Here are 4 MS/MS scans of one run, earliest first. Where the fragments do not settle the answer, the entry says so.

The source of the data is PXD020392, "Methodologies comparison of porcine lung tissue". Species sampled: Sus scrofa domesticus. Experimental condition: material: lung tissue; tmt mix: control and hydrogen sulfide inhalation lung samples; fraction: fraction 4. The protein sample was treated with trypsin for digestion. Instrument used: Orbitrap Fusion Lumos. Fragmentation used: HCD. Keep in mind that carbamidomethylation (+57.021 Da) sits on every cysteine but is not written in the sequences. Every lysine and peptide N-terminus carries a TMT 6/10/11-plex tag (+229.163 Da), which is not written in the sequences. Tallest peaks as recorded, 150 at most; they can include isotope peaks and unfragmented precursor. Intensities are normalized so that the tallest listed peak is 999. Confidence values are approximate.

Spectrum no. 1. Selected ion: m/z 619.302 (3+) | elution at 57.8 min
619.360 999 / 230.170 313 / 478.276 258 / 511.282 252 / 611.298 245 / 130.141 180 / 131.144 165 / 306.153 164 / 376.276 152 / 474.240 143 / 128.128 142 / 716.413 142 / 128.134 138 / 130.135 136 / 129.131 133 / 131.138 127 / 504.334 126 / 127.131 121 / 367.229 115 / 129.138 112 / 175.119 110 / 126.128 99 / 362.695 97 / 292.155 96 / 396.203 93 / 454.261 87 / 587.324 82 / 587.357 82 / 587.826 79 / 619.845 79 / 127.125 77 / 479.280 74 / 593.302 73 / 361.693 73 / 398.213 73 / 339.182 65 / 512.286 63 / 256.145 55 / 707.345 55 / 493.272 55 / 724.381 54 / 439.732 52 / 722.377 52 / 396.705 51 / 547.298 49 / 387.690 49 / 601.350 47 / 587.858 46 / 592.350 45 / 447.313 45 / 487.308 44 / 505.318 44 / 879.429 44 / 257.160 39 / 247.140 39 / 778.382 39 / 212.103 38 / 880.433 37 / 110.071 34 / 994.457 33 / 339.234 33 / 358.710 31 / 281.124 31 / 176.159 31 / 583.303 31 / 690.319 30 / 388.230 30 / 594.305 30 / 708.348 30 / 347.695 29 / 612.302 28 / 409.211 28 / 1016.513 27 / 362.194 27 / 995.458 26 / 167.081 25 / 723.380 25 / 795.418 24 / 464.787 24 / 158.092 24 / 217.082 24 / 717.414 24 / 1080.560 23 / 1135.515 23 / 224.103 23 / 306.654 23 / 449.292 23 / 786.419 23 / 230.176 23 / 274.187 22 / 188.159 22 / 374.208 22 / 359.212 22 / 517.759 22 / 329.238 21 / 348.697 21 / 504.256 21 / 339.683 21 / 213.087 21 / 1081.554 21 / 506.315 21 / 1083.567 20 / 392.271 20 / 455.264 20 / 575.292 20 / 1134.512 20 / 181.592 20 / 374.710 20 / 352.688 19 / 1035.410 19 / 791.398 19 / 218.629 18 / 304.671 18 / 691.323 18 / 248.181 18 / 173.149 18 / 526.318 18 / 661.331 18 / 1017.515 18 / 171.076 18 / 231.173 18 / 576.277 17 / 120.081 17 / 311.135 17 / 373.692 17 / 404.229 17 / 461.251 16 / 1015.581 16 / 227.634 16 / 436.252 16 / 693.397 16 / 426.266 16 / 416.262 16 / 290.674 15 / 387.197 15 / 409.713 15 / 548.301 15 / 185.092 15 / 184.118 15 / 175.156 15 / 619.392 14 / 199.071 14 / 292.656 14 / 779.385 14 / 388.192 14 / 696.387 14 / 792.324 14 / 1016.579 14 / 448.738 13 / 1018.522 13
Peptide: HSGPNS[Dehydrated]ADTANDGFVR (90%)
Molecular formula: C75[13C]4H119N24[15N]O27; Intensity explained: 49%
Fragment ions: 110.071: imm H; 120.081: imm F; 126.128: tag reporter; 127.125: tag reporter; 127.131: tag reporter; 128.128: tag reporter; 128.134: tag reporter; 129.131: tag reporter; 129.138: tag reporter; 130.135: tag reporter; 130.141: tag reporter; 131.138: tag reporter; 131.144: tag reporter; 158.092: y1-NH3; 175.119: y1; 184.118: b1^2+; 218.629: b2-H2O^2+; 227.634: b2^2+; 230.170: cleaved tag; 231.173: cleaved tag isotope; 247.140: b3-H2O^2+; 256.145: b3^2+; 257.160: y2-NH3; 274.187: y2; 281.124: int(PNS[Dehydrated]); 304.671: b4^2+; 339.234: a1; 352.688: b5-H2O^2+; 361.693: b5^2+; 362.194: b5^2+ isotope; 367.229: b1; 387.197: b6-H2O^2+; 387.690: b6-NH3^2+; 388.192: b6-NH3^2+ isotope; 396.203: b6^2+; 396.705: b6^2+ isotope; 404.229: y3-NH3; 426.266: a2; 436.252: b2-H2O; 454.261: b2; 455.264: b2 isotope; 461.251: y4-NH3; 478.276: y4; 479.280: y4 isotope; 493.272: b3-H2O; 511.282: b3; 512.286: b3 isotope; 575.292: y5-H2O; 576.277: y5-NH3; 593.302: y5; 594.305: y5 isotope; 690.319: y6-NH3; 691.323: y6-NH3 isotope; 707.345: y6; 708.348: y6 isotope; 722.377: b5; 723.380: b5 isotope; 778.382: y7; 779.385: y7 isotope; 791.398: b6; 879.429: y8; 880.433: y8 isotope; 994.457: y9; 995.458: y9 isotope; 1134.512: y11; 1135.515: y11 isotope

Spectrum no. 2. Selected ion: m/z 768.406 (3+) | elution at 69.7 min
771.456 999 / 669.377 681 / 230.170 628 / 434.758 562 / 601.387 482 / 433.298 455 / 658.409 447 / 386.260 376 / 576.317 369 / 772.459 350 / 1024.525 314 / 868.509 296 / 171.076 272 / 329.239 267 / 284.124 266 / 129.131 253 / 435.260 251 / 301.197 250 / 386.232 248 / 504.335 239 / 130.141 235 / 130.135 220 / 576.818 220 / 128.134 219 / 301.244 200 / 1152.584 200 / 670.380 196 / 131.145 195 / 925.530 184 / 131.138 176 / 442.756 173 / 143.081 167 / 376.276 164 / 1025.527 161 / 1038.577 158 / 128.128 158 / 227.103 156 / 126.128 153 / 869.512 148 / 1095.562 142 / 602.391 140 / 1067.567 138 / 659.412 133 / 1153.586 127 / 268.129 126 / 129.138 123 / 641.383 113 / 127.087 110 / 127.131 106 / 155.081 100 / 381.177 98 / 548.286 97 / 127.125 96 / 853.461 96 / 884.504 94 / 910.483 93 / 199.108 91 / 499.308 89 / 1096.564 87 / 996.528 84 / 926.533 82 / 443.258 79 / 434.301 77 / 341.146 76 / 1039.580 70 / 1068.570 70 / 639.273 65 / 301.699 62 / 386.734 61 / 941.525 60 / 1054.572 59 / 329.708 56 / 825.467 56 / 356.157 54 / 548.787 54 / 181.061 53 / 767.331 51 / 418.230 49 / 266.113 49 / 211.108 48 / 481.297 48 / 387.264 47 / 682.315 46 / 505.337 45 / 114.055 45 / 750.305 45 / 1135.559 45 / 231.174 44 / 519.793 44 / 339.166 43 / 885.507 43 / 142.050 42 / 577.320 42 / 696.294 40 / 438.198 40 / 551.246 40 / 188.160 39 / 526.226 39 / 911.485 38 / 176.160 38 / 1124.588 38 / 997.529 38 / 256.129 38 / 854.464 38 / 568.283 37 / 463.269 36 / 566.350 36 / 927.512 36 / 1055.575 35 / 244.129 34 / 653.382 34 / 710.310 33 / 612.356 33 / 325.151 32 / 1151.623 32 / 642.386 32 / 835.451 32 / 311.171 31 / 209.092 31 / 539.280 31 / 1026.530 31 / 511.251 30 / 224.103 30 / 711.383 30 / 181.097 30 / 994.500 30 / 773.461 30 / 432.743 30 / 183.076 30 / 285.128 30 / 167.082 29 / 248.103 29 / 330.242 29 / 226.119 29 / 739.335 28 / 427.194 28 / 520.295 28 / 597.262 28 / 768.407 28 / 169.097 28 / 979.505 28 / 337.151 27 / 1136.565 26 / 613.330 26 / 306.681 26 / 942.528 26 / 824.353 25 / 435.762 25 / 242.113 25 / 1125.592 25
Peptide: VGP[Oxidation]P[Oxidation]GPSGNAGP[Oxidation]P[Oxidation]GPP[Oxidation]GPAGK (90%)
Molecular formula: C94[13C]8H161N25[15N]2O33; Intensity explained: 88%
Fragment ions: 126.128: tag reporter; 127.087: int(GP-CO); 127.125: tag reporter; 127.131: tag reporter; 128.128: tag reporter; 128.134: tag reporter; 129.131: tag reporter; 129.138: tag reporter; 130.135: tag reporter; 130.141: tag reporter; 131.138: tag reporter; 131.145: tag reporter; 143.081: int(GP[Oxidation]-CO); 155.081: int(GP); 169.097: int(PA); 171.076: int(GP[Oxidation]); 199.108: int(P[Oxidation]P[Oxidation]-CO); 211.108: int(PP[Oxidation]); 224.103: int(GPS-H2O); 226.119: int(GPA); 227.103: int(P[Oxidation]P[Oxidation]); 230.170: cleaved tag; 231.174: cleaved tag isotope; 242.113: int(GPS); 268.129: int(P[Oxidation]GP); 284.124: int(GP[Oxidation]P[Oxidation]); 285.128: int(GP[Oxidation]P[Oxidation]) isotope; 301.197: y4^2+; 301.244: a1; 301.699: y4^2+ isotope; 325.151: int(GPP[Oxidation]G); 329.239: b1; 329.708: y5^2+; 330.242: b1 isotope; 339.166: int(P[Oxidation]GPA); 341.146: int(GP[Oxidation]P[Oxidation]G); 356.157: int(PSGN); 376.276: y1; 381.177: int(P[Oxidation]P[Oxidation]GP); 386.232: y6^2+; 386.260: b2; 386.734: y6^2+ isotope; 387.264: b2 isotope; 427.194: int(PSGNA); 433.298: y2; 434.301: y2 isotope; 434.758: y7^2+; 435.260: y7^2+ isotope; 435.762: y7^2+ 2nd isotope; 438.198: int(P[Oxidation]GPP[Oxidation]G); 463.269: y8^2+; 481.297: b3-H2O; 499.308: b3; 504.335: y3; 505.337: y3 isotope; 519.793: y9^2+; 520.295: y9^2+ isotope; 526.226: int(P[Oxidation]GPSGN); 551.246: int(P[Oxidation]P[Oxidation]GPP[Oxidation]G); 576.317: y10^2+; 576.818: y10^2+ isotope; 577.320: y10^2+ 2nd isotope; 601.387: y4; 602.391: y4 isotope; 612.356: b4; 641.383: y5-NH3; 642.386: y5-NH3 isotope; 658.409: y5; 659.412: y5 isotope; 669.377: b5; 670.380: b5 isotope; 768.407: precursor^3+; 771.456: y6; 772.459: y6 isotope; 773.461: y6 2nd isotope; 825.467: a7; 835.451: b7-H2O; 853.461: b7; 854.464: b7 isotope; 868.509: y7; 869.512: y7 isotope; 910.483: b8; 911.485: b8 isotope; 925.530: y8; 926.533: y8 isotope; 996.528: a9; 997.529: a9 isotope; 1024.525: b9; 1025.527: b9 isotope; 1026.530: b9 2nd isotope; 1038.577: y9; 1039.580: y9 isotope; 1067.567: a10; 1068.570: a10 isotope; 1095.562: b10; 1096.564: b10 isotope; 1124.588: a11; 1125.592: a11 isotope; 1135.559: b11-NH3; 1136.565: b11-NH3 isotope; 1151.623: y10; 1152.584: b11; 1153.586: b11 isotope

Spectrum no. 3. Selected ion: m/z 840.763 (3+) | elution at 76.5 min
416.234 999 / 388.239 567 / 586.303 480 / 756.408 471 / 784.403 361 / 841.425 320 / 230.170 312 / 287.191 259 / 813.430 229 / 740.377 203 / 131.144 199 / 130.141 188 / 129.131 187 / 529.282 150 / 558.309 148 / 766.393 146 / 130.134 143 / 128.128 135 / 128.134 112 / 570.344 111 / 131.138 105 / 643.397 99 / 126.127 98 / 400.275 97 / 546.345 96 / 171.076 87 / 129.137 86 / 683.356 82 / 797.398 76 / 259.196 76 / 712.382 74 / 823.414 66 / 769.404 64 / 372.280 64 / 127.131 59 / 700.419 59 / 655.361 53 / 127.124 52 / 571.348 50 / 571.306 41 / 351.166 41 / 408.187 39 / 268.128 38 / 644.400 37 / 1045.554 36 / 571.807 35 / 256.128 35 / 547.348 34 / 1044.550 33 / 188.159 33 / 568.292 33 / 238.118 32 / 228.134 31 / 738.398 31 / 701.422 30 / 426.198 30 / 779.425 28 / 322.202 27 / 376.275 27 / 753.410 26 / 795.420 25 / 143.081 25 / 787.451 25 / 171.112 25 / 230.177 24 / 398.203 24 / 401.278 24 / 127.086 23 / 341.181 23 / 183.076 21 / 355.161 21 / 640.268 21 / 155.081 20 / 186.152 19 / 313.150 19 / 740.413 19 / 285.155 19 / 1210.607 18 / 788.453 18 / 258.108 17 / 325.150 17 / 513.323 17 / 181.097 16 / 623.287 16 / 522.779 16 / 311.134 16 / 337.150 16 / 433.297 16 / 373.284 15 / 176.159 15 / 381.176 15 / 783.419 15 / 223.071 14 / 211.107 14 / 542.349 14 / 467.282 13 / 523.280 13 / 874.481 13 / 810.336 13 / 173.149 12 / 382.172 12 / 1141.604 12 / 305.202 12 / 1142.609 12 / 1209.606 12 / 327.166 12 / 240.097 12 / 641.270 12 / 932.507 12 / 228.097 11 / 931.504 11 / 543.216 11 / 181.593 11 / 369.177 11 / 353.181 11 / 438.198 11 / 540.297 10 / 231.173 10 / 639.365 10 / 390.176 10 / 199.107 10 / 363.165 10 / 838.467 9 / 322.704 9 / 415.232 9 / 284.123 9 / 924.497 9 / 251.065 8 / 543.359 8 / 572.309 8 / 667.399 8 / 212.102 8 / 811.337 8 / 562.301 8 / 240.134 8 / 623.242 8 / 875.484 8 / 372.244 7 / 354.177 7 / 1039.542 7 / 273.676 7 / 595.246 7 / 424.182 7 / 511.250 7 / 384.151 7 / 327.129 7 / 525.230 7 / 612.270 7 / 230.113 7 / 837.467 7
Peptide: GLP[Oxidation]GPP[Oxidation]GSNGNP[Oxidation]GPP[Oxidation]GSSGPP[Oxidation]GK (70%) or anything else (30%)
Fragment ions: 126.127: tag reporter; 127.124: tag reporter; 127.131: tag reporter; 128.128: tag reporter; 128.134: tag reporter; 129.131: tag reporter; 129.137: tag reporter; 130.134: tag reporter; 130.141: tag reporter; 131.138: tag reporter; 131.144: tag reporter; 230.170: cleaved tag; 231.173: cleaved tag isotope; 259.196: a1; 273.676: y3^2+; 287.191: b1; 322.202: y4^2+; 322.704: y4^2+ isotope; 372.280: a2; 373.284: a2 isotope; 376.275: y1; 400.275: b2; 401.278: b2 isotope; 433.297: y2; 513.323: b3; 522.779: y9^2+; 523.280: y9^2+ isotope; 542.349: a4; 546.345: y3; 547.348: y3 isotope; 562.301: y10-H2O^2+; 570.344: b4; 571.306: y10^2+; 571.348: b4 isotope; 571.807: y10^2+ isotope; 572.309: y10^2+ 2nd isotope; 643.397: y4; 644.400: y4 isotope; 667.399: b5; 700.419: y5; 701.422: y5 isotope; 787.451: y6; 788.453: y6 isotope; 837.467: b7; 874.481: y7; 875.484: y7 isotope; 924.497: b8; 931.504: y8; 932.507: y8 isotope; 1044.550: y9; 1045.554: y9 isotope; 1141.604: y10; 1142.609: y10 isotope; 1209.606: b11

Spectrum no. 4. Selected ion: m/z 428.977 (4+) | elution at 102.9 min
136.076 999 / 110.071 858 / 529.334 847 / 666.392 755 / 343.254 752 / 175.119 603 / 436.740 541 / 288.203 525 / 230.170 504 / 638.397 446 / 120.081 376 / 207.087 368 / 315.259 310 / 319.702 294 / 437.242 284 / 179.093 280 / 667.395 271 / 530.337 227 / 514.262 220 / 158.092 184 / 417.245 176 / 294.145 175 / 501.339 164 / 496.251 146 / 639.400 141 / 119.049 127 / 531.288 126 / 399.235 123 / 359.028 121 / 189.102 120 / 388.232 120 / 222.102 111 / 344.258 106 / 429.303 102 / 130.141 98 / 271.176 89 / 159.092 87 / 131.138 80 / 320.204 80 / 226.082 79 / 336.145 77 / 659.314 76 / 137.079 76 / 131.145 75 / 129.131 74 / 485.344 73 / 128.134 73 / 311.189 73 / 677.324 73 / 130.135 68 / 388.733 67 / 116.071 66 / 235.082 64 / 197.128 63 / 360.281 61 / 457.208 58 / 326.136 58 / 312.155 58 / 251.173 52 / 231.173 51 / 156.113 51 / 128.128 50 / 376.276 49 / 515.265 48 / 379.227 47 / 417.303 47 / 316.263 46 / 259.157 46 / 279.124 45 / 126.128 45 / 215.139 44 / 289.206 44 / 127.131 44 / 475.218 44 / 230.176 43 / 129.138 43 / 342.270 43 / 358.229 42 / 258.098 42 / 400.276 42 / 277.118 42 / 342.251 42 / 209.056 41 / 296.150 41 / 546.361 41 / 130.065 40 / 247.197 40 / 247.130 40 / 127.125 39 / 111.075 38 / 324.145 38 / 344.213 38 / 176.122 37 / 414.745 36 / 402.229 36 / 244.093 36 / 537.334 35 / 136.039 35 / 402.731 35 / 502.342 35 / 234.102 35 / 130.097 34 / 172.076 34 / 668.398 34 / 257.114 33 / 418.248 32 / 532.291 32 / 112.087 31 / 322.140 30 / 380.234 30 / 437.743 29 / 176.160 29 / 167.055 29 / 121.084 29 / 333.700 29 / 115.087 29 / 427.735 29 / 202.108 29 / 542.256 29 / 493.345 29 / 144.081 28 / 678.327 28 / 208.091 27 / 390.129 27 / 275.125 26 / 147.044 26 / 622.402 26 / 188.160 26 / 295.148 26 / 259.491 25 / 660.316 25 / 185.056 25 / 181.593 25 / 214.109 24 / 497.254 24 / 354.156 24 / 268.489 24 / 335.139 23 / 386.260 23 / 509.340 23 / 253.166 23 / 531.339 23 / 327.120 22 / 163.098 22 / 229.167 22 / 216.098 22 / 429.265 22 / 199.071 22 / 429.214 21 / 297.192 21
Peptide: IWHHS[Dehydrated]FYNELR (90%)
Molecular formula: C79[13C]4H114N21[15N]O18; Intensity explained: 75%
Fragment ions: 110.071: imm H; 111.075: imm H isotope; 112.087: imm R-NH3; 120.081: imm F; 121.084: imm F isotope; 126.128: tag reporter; 127.125: tag reporter; 127.131: tag reporter; 128.128: tag reporter; 128.134: tag reporter; 129.131: tag reporter; 129.138: tag reporter; 130.135: tag reporter; 130.141: tag reporter; 131.138: tag reporter; 131.145: tag reporter; 136.076: imm Y; 137.079: imm Y isotope; 158.092: y1-NH3; 159.092: imm W; 175.119: y1; 176.122: y1 isotope; 179.093: int(HS[Dehydrated]-CO); 207.087: int(HS[Dehydrated]); 208.091: int(HS[Dehydrated]) isotope; 216.098: int(NE-CO); 226.082: int(NE-H2O); 230.170: cleaved tag; 231.173: cleaved tag isotope; 244.093: int(NE); 247.130: int(HH-CO); 268.489: b4^3+; 271.176: y2-NH3; 275.125: int(HH); 288.203: y2; 289.206: y2 isotope; 296.150: int(WH-CO); 315.259: a1; 316.263: a1 isotope; 324.145: int(WH); 333.700: b3^2+; 336.145: int(HS[Dehydrated]F-H2O); 343.254: b1; 344.258: b1 isotope; 354.156: int(HS[Dehydrated]F); 399.235: y3-H2O; 402.229: b4^2+; 402.731: b4^2+ isotope; 417.245: y3; 418.248: y3 isotope; 436.740: b5^2+; 437.242: b5^2+ isotope; 437.743: b5^2+ 2nd isotope; 501.339: a2; 502.342: a2 isotope; 514.262: y4-NH3; 515.265: y4-NH3 isotope; 529.334: b2; 530.337: b2 isotope; 531.288: y4; 531.339: b2 2nd isotope; 532.291: y4 isotope; 638.397: a3; 639.400: a3 isotope; 666.392: b3; 667.395: b3 isotope; 668.398: b3 2nd isotope; 677.324: y5-NH3; 678.327: y5-NH3 isotope